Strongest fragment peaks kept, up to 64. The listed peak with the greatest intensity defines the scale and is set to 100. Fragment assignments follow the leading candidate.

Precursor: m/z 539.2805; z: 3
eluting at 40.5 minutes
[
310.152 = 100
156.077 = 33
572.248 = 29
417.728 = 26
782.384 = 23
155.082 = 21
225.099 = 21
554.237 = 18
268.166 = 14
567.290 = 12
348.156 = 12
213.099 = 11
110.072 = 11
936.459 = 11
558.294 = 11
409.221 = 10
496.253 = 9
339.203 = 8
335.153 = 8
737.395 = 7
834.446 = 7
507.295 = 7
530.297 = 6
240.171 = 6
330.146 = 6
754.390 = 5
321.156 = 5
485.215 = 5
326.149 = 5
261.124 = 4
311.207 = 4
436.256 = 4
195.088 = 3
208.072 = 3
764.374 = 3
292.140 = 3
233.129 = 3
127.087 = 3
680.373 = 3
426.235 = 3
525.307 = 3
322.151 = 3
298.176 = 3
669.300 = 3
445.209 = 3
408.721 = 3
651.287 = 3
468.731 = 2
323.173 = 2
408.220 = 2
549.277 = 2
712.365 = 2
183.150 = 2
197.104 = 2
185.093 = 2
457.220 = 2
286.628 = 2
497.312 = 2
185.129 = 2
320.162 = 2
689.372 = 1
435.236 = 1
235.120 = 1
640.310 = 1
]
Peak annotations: 156.077 [y1]; 213.099 [y2]; 310.152 [y3]; 409.221 [y4]; 496.253 [y5]; 567.290 [y6]; 680.373 [y7]; 737.395 [y8]; 834.446 [y9]; 417.728 [y9^2+]; 225.099 [b2]; 322.151 [b3]; 485.215 [b4]; 572.248 [b5]; 286.628 [b5^2+]; 669.300 [b6]; 335.153 [b6^2+]; 782.384 [b7]; 936.459 [b9]; 468.731 [b9^2+]; 195.088 [y2-18]; 292.140 [y3-18]; 549.277 [y6-18]; 408.721 [y9-18^2+]; 554.237 [b5-18]; 651.287 [b6-18]; 326.149 [b6-18^2+]; 764.374 [b7-18]; 197.104 [a2]; 457.220 [a4]; 754.390 [a7]; 127.087 [int(PG-28)]; 155.082 [int(PG)]; 185.093 [int(SP)]; 185.129 [int(LA)]; 233.129 [int(PY-28)]; 235.120 [int(HP)]; 261.124 [int(PY)]; 268.166 [int(LPG)]; 298.176 [int(SPL)]; 330.146 [int(PYS-18)]; 339.203 [int(PGLA)]; 348.156 [int(PYS)]; 426.235 [int(PGLAS)]; 445.209 [int(PYSP)]; 525.307 [int(PGLASV)]; 558.294 [int(PYSPL)]; 110.072 [imm. H]
Best hit: SHPYSPLPGLASVPGH (confidence 99%)
Chemical formula: C74H110N20O21
Intensity explained: 90%
Bond coverage: 14 of 15
Protein's organism: Homo sapiens
Observed mass: 1614.820 Da
Order taken from the database: S1-H2

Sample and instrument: The sample is from Homo sapiens. Fragment ions were generated by HCD.